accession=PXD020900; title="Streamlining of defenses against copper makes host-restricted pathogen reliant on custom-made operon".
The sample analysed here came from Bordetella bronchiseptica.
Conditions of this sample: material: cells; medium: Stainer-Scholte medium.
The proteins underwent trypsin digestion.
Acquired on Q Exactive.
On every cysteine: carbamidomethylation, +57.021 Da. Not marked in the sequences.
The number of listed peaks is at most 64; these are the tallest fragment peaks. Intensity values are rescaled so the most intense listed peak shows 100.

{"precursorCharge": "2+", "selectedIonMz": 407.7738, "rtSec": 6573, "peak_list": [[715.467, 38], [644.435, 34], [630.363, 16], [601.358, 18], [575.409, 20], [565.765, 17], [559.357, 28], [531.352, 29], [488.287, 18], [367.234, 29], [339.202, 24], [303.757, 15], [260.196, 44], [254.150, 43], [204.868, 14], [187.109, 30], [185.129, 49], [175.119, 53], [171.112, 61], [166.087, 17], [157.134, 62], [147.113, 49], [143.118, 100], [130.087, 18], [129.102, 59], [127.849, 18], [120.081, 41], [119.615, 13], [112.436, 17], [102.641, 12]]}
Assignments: 147.113 [y1]; 260.196 [y2]; 531.352 [y5]; 644.435 [y6]; 715.467 [y7]; 171.112 [b2]; 129.102 [y1-H2O]; 130.087 [y1-NH3]; 143.118 [a2]
Leading candidate: VAIATVLK 0.99
Mods: none
Elemental formula: C38H71N9O10
Bonds covered: 5 of 7
Protein match: Small ribosomal subunit protein uS8 (rpsH, Q7WRA9)
Residues the ladder does not order: A4-V6